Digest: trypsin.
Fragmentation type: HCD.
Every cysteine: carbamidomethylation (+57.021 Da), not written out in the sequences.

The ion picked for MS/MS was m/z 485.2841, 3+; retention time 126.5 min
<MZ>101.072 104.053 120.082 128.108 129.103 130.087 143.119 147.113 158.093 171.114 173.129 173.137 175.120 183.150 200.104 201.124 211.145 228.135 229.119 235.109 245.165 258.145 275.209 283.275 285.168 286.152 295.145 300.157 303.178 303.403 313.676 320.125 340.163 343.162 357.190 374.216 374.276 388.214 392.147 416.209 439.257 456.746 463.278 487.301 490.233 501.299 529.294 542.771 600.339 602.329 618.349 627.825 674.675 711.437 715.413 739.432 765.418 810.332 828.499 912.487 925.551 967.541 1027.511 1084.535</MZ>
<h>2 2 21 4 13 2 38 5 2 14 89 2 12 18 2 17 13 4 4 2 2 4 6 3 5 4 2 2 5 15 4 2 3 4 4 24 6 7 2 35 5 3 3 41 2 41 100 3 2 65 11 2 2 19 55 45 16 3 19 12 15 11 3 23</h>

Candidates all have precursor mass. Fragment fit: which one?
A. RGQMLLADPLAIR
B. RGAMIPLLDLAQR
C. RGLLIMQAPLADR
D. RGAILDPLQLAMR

Option B. Matched b and y ions: 1 for A, 15 for B, 1 for C and 3 for D.

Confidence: firm
Fragment assignments:
101.072,imm. Q
104.053,imm. M
158.093,y1-NH3
175.120,y1
183.150,internal IP-CO
200.104,internal AQ
201.124,internal LD-CO
211.145,internal IP
229.119,internal LD
285.168,b3
286.152,y2-NH3
300.157,internal DLA
303.178,y2
313.676,b6++
357.190,y3-NH3
374.216,y3
388.214,a4
416.209,b4
439.257,internal PLLD
463.278,y8++
487.301,y4
501.299,a5
529.294,b5
602.329,y5
711.437,a7
715.413,y6
739.432,b7
828.499,y7
925.551,y8
967.541,b9